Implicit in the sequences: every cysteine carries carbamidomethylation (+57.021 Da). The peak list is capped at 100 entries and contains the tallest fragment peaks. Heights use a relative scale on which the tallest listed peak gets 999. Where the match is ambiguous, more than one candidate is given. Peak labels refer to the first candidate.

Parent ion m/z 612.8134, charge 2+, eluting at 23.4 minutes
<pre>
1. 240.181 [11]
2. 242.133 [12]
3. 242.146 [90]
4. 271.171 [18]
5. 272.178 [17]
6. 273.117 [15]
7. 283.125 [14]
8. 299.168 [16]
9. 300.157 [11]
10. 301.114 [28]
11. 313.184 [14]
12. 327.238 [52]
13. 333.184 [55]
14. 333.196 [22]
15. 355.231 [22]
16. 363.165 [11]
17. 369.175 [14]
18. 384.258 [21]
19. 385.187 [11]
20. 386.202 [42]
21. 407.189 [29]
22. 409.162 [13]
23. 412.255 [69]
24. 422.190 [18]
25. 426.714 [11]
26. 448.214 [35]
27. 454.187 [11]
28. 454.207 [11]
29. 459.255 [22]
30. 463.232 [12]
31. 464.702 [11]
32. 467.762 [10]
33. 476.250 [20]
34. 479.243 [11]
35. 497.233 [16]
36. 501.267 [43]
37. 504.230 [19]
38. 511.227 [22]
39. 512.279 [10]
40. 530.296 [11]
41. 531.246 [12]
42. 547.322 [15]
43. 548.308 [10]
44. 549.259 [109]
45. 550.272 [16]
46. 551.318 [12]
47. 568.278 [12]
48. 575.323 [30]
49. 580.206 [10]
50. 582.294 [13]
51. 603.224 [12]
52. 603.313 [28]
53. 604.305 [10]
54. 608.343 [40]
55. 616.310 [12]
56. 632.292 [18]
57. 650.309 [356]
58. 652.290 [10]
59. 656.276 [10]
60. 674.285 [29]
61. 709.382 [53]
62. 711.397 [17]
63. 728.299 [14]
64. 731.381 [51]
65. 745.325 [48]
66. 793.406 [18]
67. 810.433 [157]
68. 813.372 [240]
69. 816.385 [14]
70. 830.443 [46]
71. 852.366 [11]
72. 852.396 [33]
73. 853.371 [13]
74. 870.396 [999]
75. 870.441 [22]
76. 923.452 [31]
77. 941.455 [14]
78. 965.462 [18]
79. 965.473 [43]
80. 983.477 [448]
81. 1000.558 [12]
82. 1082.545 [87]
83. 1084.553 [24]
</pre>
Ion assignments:
mz,ion
870.396,y8
983.477,y9
650.309,y6
813.372,y7
549.259,y5
242.146,b3
1082.545,y10
412.255,b5
333.184,y3
327.238,a4
965.473,y9-H2O
448.214,y4
575.323,b6
407.189,y7 2+
355.231,b4
384.258,a5
632.292,y6-H2O
547.322,a6
853.371,y8-NH3
531.246,y5-H2O
604.305,precursor-NH3 2+
ID: AAVIGYTTDTGR - 0.99
PTMs: none
Molecular formula: C52H85N15O19
Calculated monoisotopic mass: 1223.6146 Da
Precursor mass error: -1.9 ppm
Explained intensity: 68%
Bond coverage: 8 of 11
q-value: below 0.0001
Protein match: Phosphoribosylformylglycinamidine synthase subunit PurL (purL, Q9A5F0)
Neutral mass: 1223.612 Da

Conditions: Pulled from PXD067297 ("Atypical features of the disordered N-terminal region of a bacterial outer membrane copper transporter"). The sample derives from Caulobacter vibrioides NA1000. Recorded for this sample: strain: NA1000; medium: PYE. Peptides were generated by digestion with trypsin. Spectra were acquired on timsTOF Pro.